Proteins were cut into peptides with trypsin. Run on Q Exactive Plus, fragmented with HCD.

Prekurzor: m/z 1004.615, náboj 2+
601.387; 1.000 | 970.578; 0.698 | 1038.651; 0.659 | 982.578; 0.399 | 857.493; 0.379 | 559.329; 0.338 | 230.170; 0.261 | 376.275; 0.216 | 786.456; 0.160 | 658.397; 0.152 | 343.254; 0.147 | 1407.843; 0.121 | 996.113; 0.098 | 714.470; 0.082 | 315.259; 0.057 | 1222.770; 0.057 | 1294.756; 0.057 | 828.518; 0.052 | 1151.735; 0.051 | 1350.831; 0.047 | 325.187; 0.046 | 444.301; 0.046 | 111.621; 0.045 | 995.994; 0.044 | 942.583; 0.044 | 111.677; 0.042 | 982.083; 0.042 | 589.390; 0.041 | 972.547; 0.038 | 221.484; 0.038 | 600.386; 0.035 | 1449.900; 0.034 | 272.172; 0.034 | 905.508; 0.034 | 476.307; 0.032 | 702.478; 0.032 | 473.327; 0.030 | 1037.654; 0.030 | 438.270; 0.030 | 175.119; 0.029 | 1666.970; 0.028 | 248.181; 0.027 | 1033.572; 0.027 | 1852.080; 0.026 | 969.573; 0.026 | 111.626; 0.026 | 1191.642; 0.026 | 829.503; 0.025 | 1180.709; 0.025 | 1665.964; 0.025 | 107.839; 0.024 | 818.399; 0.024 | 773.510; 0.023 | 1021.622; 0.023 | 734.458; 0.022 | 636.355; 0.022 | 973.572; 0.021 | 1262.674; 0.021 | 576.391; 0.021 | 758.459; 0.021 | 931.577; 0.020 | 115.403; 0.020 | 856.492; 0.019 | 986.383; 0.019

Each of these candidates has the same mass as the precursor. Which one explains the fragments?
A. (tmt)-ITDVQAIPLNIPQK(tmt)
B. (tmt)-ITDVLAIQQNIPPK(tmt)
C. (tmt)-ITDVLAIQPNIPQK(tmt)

Candidate A.

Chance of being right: 99%
Peak assignments:
  230.170 cleaved tag
  315.259 a1
  325.187 internal PLN
  343.254 b1
  376.275 y1
  438.270 internal IPLN
  444.301 b2
  559.329 b3
  601.387 y3
  658.397 b4
  714.470 y4
  758.459 a5
  786.456 b5
  828.518 y5
  829.503 a6
  857.493 b6
  942.583 a7
  970.578 b7
  1021.622 y7-NH3
  1038.651 y7
  1151.735 y8
  1180.709 b9
  1222.770 y9
  1294.756 b10
  1350.831 y10
  1407.843 b11
  1449.900 y11
  1665.964 y13
  1666.970 y13 iso1